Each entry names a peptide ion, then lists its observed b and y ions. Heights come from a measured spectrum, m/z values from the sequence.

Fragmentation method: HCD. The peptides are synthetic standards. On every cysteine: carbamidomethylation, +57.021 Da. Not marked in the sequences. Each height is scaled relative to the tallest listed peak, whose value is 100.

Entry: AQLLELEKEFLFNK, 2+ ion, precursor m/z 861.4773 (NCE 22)
147.113 24 y1
200.103 77 b2
261.156 87 y2
313.187 100 b3
408.224 75 y3
426.271 34 b4
521.308 34 y4
555.314 42 b5
584.324 2 y9^2+
601.327 4 b10^2+
648.845 7 y10^2+
657.869 8 b11^2+
668.398 53 b6
705.387 50 y11^2+
731.403 10 b12^2+
761.929 99 y12^2+
788.424 12 b13^2+
797.440 74 b7
825.959 16 y13^2+
925.514 54 y7
1054.557 60 y8
1167.641 39 y9
1201.646 23 b10
1296.683 45 y10
1314.730 40 b11
1409.767 25 y11
1461.799 37 b12
1522.852 16 y12
1575.842 9 b13

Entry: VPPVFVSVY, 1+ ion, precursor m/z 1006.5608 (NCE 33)
182.081 3 y1
197.128 36 b2
294.181 64 b3
393.250 17 b4
540.318 100 b5
639.386 27 b6
726.419 21 b7
810.440 2 y7
825.487 10 b8
907.492 39 y8

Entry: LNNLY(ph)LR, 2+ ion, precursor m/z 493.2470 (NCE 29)
175.119 24 y1
228.134 39 b2
288.203 24 y2
322.662 2 y4^2+
342.177 16 b3
436.705 4 y6^2+
531.233 71 y3
644.317 45 y4
758.360 100 y5
872.403 56 y6

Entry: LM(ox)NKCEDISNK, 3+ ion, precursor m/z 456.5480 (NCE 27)
147.113 14 y1
231.140 4 y4^2+
252.136 2 b4^2+
261.127 17 b2
261.156 22 y2
288.653 2 y5^2+
332.151 7 b5^2+
348.188 100 y3
396.673 8 b6^2+
433.190 5 y7^2+
454.186 18 b7^2+
461.272 69 y4
497.237 13 y8^2+
503.265 8 b4
510.728 2 b8^2+
554.259 42 y9^2+
576.299 82 y5
627.776 45 y10^2+
663.295 5 b5
705.341 29 y6
792.338 4 b6
865.372 14 y7
907.365 17 b7
993.467 6 y8

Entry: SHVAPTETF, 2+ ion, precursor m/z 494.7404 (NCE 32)
166.086 100 y1
225.098 53 b2
267.134 51 y2
324.167 64 b3
395.204 76 b4
412.201 4 b8^2+
492.257 3 b5
593.304 13 b6
722.347 42 b7
823.394 11 b8

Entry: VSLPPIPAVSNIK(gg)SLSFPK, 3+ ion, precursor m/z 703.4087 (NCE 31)
147.113 1 y1
187.108 6 b2
244.166 12 y2
391.234 4 y3
460.764 3 y7^2+
478.266 4 y4
517.306 4 y8^2+
574.327 1 y9^2+
591.350 3 y5
617.843 1 y10^2+
667.377 1 y11^2+
678.382 15 y6
751.422 26 y13^2+
807.964 2 y14^2+
856.491 10 y15^2+
905.017 100 y16^2+
920.520 8 y7
961.559 2 y17^2+
1234.679 2 y10
1501.837 5 y13

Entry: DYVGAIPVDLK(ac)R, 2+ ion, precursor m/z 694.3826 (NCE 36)
175.119 8 y1
279.098 26 b2
345.224 2 y2
378.166 5 b3
385.232 4 y6^2+
435.187 9 b4
458.309 21 y3
506.225 10 b5
573.336 5 y4
672.404 2 y5
769.457 100 y6
882.541 13 y7
953.578 5 y8
1010.599 27 y9
1109.668 4 y10